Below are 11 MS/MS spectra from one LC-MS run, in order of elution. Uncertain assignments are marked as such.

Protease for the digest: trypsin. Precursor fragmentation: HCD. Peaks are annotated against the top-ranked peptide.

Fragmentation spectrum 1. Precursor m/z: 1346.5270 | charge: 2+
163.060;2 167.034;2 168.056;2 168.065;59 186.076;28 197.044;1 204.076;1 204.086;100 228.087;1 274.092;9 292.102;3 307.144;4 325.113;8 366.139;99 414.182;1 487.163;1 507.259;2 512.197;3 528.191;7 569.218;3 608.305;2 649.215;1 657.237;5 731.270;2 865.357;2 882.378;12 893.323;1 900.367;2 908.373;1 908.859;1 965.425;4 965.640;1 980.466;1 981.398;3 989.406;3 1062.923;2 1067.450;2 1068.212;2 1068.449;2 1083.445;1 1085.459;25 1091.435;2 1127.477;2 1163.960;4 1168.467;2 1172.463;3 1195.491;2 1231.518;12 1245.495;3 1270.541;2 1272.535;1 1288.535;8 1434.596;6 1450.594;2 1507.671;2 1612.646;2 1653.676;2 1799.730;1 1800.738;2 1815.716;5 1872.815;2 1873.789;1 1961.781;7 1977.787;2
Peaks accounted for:
* 168.065 = HexNAc-2H2O
* 186.076 = HexNAc-H2O
* 204.086 = HexNAc
* 307.144 = y2
* 366.139 = HexHexNAc
* 507.259 = y4
* 512.197 = HexHexNAcFuc
* 528.191 = Hex2HexNAc
* 608.305 = y5
* 882.378 = Y0
* 1085.459 = Y1
* 1231.518 = Y1+Fuc
* 1288.535 = Y2
* 1434.596 = Y2+Fuc
* 1450.594 = Y3
* 1612.646 = Y4
Matches:
* C[Carbamidomethyl]NTSLC[Carbamidomethyl]K with an N-glycan of about 1810 Da, composition not settled [fairly high]

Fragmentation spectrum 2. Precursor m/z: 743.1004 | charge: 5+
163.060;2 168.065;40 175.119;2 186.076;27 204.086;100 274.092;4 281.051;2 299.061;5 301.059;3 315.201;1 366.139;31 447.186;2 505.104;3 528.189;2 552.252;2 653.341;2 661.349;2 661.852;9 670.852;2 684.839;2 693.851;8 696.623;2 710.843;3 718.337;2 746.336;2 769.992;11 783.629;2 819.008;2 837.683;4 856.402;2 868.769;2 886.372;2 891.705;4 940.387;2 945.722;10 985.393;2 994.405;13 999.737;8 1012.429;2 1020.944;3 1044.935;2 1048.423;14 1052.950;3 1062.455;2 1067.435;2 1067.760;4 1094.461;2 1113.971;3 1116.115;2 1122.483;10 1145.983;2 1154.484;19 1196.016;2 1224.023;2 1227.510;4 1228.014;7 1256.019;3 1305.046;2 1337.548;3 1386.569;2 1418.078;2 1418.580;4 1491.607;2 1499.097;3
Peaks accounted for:
* 168.065 = HexNAc-2H2O
* 175.119 = y1
* 186.076 = HexNAc-H2O
* 204.086 = HexNAc
* 366.139 = HexHexNAc
* 447.186 = b7++
* 528.189 = Hex2HexNAc
* 552.252 = b4
* 718.337 = a6
* 746.336 = b6
* 769.992 = Y1+++
* 837.683 = Y2+++
* 886.372 = Y2+Fuc+++
* 891.705 = Y3+++
* 945.722 = Y4+++
* 985.393 = y8
* 999.737 = Y5+++
* 1052.950 = Y0++
* 1154.484 = Y1++
* 1227.510 = Y1+Fuc++
* 1228.014 = Y1+Fuc++ iso1
* 1256.019 = Y2++
* 1418.078 = Y4++
* 1418.580 = Y4++ iso1
* 1499.097 = Y5++
Matches:
* RHEEGHM[Oxidation]LN[Glycan:HexNAc4Hex4Fuc1]C[Carbamidomethyl]TC[Carbamidomethyl]FGQGR [fairly high]
Calculated mass: 3710.4652 Da
Intensity explained: 69%
Bond coverage: 5 of 16

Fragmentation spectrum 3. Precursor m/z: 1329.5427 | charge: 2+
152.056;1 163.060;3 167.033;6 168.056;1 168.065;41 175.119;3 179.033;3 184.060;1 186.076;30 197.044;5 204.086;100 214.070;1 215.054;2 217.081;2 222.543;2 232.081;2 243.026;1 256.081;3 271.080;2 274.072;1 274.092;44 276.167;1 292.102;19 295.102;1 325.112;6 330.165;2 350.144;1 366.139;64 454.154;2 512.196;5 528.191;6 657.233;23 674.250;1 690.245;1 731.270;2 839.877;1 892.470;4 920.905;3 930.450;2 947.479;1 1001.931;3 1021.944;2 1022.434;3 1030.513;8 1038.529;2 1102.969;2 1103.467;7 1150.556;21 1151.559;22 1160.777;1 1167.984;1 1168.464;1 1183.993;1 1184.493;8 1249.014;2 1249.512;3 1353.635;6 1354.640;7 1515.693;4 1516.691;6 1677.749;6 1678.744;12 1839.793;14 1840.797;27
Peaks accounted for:
* 168.065 = HexNAc-2H2O
* 175.119 = y1
* 186.076 = HexNAc-H2O
* 204.086 = HexNAc
* 217.081 = b2
* 274.092 = NeuAc-H2O
* 276.167 = y2
* 292.102 = NeuAc
* 330.165 = b3
* 366.139 = HexHexNAc
* 528.191 = Hex2HexNAc
* 657.233 = HexHexNAcNeuAc
* 947.479 = Y0
* 1150.556 = Y1
* 1151.559 = Y1 iso1
* 1353.635 = Y2
* 1354.640 = Y2 iso1
* 1515.693 = Y3
* 1516.691 = Y3 iso1
* 1677.749 = Y4
* 1839.793 = Y5
* 1840.797 = Y5 iso1
Matches:
* SELVNETR, glycosylated (about 1711 Da of glycan, composition uncertain) [fairly high]

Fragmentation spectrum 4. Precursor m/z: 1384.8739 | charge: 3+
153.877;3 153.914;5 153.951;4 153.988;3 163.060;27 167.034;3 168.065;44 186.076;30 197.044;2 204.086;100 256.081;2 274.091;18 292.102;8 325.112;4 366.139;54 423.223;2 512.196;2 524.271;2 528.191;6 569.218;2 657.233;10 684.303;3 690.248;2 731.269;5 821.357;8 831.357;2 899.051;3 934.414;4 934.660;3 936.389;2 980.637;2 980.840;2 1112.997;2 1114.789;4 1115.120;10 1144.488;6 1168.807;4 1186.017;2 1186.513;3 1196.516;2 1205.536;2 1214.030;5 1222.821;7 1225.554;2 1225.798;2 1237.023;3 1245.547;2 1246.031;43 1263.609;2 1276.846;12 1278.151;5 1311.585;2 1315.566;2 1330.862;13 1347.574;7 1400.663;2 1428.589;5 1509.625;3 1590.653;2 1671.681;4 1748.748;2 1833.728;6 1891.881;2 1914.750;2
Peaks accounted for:
* 168.065 = HexNAc-2H2O
* 186.076 = HexNAc-H2O
* 204.086 = HexNAc
* 366.139 = HexHexNAc
* 423.223 = y3
* 524.271 = y4
* 528.191 = Hex2HexNAc
* 684.303 = y5
* 821.357 = y6
* 936.389 = y7
* 1144.488 = Y0++
* 1246.031 = Y1++
* 1263.609 = y10
* 1347.574 = Y2++
* 1400.663 = y11
* 1428.589 = Y3++
* 1509.625 = Y4++
* 1590.653 = Y5++
Matches:
* M[Oxidation]YNC[Carbamidomethyl]TTTHTLLDHC[Carbamidomethyl]TFEK plus an N-glycan near 1865 Da; its composition is open [fairly high]

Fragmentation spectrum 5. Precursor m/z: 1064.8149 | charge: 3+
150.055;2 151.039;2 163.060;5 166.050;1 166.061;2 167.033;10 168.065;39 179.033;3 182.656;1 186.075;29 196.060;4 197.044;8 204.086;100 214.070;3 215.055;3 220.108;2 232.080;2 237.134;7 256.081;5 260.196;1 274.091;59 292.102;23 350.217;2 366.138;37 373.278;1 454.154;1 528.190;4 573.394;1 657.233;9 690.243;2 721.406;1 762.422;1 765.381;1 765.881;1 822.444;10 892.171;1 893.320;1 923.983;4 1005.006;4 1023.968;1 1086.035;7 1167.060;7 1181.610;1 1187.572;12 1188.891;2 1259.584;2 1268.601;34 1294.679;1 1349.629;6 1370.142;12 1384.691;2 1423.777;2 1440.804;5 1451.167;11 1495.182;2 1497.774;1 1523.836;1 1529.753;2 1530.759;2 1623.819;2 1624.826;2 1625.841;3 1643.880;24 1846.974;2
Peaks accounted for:
* 168.065 = HexNAc-2H2O
* 186.075 = HexNAc-H2O
* 204.086 = HexNAc
* 237.134 = b2
* 260.196 = y2
* 274.091 = NeuAc-H2O
* 292.102 = NeuAc
* 350.217 = b3
* 366.138 = HexHexNAc
* 373.278 = y3
* 528.190 = Hex2HexNAc
* 573.394 = y5
* 657.233 = HexHexNAcNeuAc
* 822.444 = Y1++
* 923.983 = Y2++
* 1005.006 = Y3++
* 1086.035 = Y4++
* 1167.060 = Y5++
* 1181.610 = b11
* 1440.804 = Y0
* 1643.880 = Y1
Matches:
* VHINTTSDSILLK with an N-glycan of about 1752 Da, composition not settled [fairly high]

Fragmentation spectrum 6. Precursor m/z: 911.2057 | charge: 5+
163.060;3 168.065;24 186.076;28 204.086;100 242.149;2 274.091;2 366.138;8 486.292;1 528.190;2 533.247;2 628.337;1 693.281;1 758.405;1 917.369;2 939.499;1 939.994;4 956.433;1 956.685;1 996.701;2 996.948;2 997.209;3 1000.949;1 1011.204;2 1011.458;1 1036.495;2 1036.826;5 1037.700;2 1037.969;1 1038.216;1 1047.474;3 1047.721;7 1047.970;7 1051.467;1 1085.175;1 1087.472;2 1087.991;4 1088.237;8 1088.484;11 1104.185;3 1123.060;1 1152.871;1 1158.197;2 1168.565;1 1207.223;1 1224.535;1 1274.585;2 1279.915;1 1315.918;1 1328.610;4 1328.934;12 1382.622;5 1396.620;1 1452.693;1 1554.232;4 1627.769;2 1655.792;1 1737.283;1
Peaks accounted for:
* 168.065 = HexNAc-2H2O
* 186.076 = HexNAc-H2O
* 204.086 = HexNAc
* 242.149 = b2
* 366.138 = HexHexNAc
* 528.190 = Hex2HexNAc
* 533.247 = y4
* 693.281 = y5
* 917.369 = y7
* 1036.495 = b9-NH3
* 1085.175 = Y1+Fuc+++
* 1087.472 = y9
* 1104.185 = Y2+++
* 1152.871 = Y2+Fuc+++
* 1158.197 = Y3+++
* 1168.565 = b10
* 1224.535 = y10
* 1396.620 = y12
* 1452.693 = Y0++
* 1554.232 = Y1++
* 1655.792 = Y2++
Matches:
* IQGEEIVFHDLN[Glycan:HexNAc5Hex3Fuc1]LTAHGISHC[Carbamidomethyl]PTC[Carbamidomethyl]R [fairly high]
Calculated mass: 4550.9939 Da
Intensity explained: 64%
Bond coverage: 8 of 24

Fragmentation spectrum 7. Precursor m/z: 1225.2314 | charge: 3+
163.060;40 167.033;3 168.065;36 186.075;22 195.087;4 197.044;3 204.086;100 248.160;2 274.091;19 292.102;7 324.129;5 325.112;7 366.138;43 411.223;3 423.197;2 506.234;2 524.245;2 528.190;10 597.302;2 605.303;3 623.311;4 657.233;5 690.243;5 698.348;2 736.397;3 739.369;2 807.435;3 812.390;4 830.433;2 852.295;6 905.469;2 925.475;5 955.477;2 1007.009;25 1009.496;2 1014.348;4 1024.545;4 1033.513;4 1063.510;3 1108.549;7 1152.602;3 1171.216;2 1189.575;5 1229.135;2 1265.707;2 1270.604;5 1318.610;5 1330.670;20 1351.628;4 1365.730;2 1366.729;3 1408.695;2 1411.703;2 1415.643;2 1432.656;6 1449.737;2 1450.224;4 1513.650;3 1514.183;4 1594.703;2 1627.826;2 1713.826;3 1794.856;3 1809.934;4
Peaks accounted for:
* 168.065 = HexNAc-2H2O
* 186.075 = HexNAc-H2O
* 195.087 = b2
* 204.086 = HexNAc
* 324.129 = b3
* 366.138 = HexHexNAc
* 423.197 = b4
* 506.234 = b5-H2O
* 524.245 = b5
* 528.190 = Hex2HexNAc
* 605.303 = b6-H2O
* 623.311 = b6
* 736.397 = b7
* 807.435 = b8
* 830.433 = y8
* 1229.135 = Y0++
* 1330.670 = Y1++
* 1365.730 = b14
* 1366.729 = b14 iso1
* 1627.826 = b16
Matches:
* GHEVTVLASSASILFDPNNSSALK plus an N-glycan near 1216 Da; its composition is open [fairly high]

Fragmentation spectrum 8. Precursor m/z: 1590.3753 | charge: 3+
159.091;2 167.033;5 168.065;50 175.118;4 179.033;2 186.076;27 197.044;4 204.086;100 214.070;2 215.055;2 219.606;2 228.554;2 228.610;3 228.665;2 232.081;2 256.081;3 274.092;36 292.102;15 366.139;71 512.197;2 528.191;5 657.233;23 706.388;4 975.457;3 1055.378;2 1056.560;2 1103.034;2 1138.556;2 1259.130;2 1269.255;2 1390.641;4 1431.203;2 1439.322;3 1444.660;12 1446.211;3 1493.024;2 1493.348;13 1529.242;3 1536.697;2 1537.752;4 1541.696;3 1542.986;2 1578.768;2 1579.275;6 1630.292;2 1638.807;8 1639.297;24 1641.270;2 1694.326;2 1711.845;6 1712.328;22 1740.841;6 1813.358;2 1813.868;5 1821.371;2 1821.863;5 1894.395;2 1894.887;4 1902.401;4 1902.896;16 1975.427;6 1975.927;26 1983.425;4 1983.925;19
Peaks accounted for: no assignments
Matches: no confident match

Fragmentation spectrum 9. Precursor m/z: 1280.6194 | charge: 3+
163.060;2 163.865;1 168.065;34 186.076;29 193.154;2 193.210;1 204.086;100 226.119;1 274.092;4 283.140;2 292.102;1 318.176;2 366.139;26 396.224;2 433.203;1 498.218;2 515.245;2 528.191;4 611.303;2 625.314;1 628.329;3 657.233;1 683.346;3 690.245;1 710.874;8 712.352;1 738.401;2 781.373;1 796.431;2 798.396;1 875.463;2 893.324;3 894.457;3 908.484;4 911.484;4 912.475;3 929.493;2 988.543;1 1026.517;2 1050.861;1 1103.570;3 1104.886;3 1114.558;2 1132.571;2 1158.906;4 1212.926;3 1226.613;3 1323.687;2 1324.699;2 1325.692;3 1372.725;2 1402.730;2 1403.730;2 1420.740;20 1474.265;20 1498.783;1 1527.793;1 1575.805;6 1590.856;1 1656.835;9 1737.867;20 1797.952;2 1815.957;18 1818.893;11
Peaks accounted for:
* 168.065 = HexNAc-2H2O
* 186.076 = HexNAc-H2O
* 204.086 = HexNAc
* 226.119 = PQ internal
* 283.140 = PQG internal
* 318.176 = y3
* 366.139 = HexHexNAc
* 396.224 = IPQG internal
* 433.203 = y4
* 498.218 = b5-NH3
* 515.245 = b5
* 528.191 = Hex2HexNAc
* 611.303 = b6-NH3
* 625.314 = PPSLTE internal
* 628.329 = b6
* 683.346 = y6
* 710.874 = y13++
* 712.352 = b7-NH3
* 796.431 = y7
* 798.396 = b8-H2O
* 908.484 = y17++
* 911.484 = b9-H2O
* 929.493 = b9
* 1026.517 = y9
* 1104.886 = Y3+++
* 1158.906 = Y4+++
* 1212.926 = Y5+++
* 1323.687 = y12
* 1324.699 = b13
* 1325.692 = b13 iso1
* 1372.725 = Y0++
* 1402.730 = y13-H2O
* 1403.730 = y13-H2O iso1
* 1420.740 = y13
* 1474.265 = Y1++
* 1575.805 = Y2++
* 1590.856 = y15
* 1656.835 = Y3++
* 1737.867 = Y4++
* 1797.952 = y17-H2O
* 1815.957 = y17
* 1818.893 = Y5++
Matches:
* IADTNITSIPQGLPPSLTELHLDGNK, glycosylated (about 1095 Da of glycan, composition uncertain) [fairly high]

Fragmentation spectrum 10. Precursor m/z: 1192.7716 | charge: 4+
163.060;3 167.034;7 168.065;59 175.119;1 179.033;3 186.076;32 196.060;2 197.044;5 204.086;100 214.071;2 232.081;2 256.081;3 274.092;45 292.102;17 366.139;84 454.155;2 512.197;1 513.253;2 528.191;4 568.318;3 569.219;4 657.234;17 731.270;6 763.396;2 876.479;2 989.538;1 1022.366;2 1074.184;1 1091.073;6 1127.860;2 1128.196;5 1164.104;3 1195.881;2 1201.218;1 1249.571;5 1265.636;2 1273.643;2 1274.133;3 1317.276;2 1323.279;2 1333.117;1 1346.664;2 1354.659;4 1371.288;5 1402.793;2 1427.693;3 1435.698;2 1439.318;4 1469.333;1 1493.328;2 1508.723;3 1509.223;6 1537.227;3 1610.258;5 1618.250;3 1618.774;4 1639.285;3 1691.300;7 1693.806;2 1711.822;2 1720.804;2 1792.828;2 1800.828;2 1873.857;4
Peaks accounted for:
* 168.065 = HexNAc-2H2O
* 175.119 = y1
* 186.076 = HexNAc-H2O
* 204.086 = HexNAc
* 274.092 = NeuAc-H2O
* 292.102 = NeuAc
* 366.139 = HexHexNAc
* 512.197 = HexHexNAcFuc
* 513.253 = y4
* 528.191 = Hex2HexNAc
* 657.234 = HexHexNAcNeuAc
* 763.396 = y6
* 876.479 = y7
* 989.538 = Y0++
* 1091.073 = Y1++
* 1164.104 = Y1+Fuc++
* 1265.636 = Y2+Fuc++
* 1273.643 = Y3++
* 1354.659 = Y4++
* 1402.793 = y12
* 1435.698 = Y5++
Matches:
* NSFN[Glycan:HexNAc6Hex7Fuc1NeuAc1]ISNLLVLHLSHNR [fairly high]
Calculated mass: 4767.0538 Da
Intensity explained: 75%
Bond coverage: 5 of 16

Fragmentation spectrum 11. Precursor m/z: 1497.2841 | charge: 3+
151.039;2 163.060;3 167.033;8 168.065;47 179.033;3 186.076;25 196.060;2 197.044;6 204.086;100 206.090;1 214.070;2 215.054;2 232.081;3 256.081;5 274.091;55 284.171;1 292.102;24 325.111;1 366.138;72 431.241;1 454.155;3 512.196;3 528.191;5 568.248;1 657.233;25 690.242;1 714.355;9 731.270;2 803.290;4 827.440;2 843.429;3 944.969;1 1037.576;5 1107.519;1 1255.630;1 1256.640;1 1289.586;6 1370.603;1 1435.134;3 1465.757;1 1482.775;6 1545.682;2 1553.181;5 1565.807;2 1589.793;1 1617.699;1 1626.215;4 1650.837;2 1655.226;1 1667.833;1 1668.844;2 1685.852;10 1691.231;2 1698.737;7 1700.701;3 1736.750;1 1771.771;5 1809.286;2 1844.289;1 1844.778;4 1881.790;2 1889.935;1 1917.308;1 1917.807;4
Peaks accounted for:
* 168.065 = HexNAc-2H2O
* 186.076 = HexNAc-H2O
* 204.086 = HexNAc
* 274.091 = NeuAc-H2O
* 284.171 = y2
* 292.102 = NeuAc
* 366.138 = HexHexNAc
* 431.241 = y3
* 512.196 = HexHexNAcFuc
* 528.191 = Hex2HexNAc
* 568.248 = PADFH internal
* 657.233 = HexHexNAcNeuAc
* 714.355 = y6
* 827.440 = y7
* 843.429 = Y1++
* 944.969 = Y2++
* 1037.576 = y9
* 1482.775 = Y0
* 1685.852 = Y1
Matches:
* N[Glycan:HexNAc5Hex6Fuc1NeuAc3]LSMPLLPADFHK [fairly high]
Calculated mass: 4488.8280 Da
Intensity explained: 77%
Bond coverage: 5 of 12